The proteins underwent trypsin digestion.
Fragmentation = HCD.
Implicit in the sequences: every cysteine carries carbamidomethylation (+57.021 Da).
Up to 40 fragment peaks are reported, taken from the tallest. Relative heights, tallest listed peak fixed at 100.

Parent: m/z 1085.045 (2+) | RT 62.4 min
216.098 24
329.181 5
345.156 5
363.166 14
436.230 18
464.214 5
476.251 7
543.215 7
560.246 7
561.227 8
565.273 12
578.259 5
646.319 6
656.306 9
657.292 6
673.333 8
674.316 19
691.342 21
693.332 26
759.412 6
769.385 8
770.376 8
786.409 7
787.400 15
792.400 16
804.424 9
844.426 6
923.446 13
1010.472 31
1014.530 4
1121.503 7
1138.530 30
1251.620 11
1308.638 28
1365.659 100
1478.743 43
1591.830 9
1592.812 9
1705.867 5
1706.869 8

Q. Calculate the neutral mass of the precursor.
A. A neutral mass of 2168.075 Da follows from (m/z − 1.00728) × 2.

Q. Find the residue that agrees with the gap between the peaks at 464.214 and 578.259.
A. The gap is 114.045, which matches asparagine (N), residue mass 114.043.

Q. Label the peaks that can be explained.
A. 436.230: y4, 565.273: y5 +E, 693.332: y6 +Q, 792.400: y7 +V, 923.446: y8 +M, 1010.472: y9 +S, 1138.530: y10 +Q, 1251.620: y11 +L, 1308.638: y12 +G, 1365.659: y13 +G, 1478.743: y14 +L, 1591.830: y15 +L, 1705.867: y16 +N, 216.098: b2 +TN, 363.166: b3 +F, 464.214: b4 +T, 578.259: b5 +N, 691.342: b6 +L, 804.424: b7 +L, 1121.503: y10-NH3, 345.156: b3-H2O, 560.246: b5-H2O, 561.227: b5-NH3, 673.333: b6-H2O, 674.316: b6-NH3, 786.409: b7-H2O, 787.400: b7-NH3, 844.426: b8-NH3, 1014.530: b10-NH3, 329.181: TNL internal, 476.251: FTNL internal, 1706.869: y16 13C

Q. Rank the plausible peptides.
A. {"TNFTNLLGGLQSMVQEGGFR": "99%"}

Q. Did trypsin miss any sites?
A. None present.

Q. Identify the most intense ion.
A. m/z 1365.659: y13, the last 13 residues (GGLQSMVQEGGFR), charge 1+.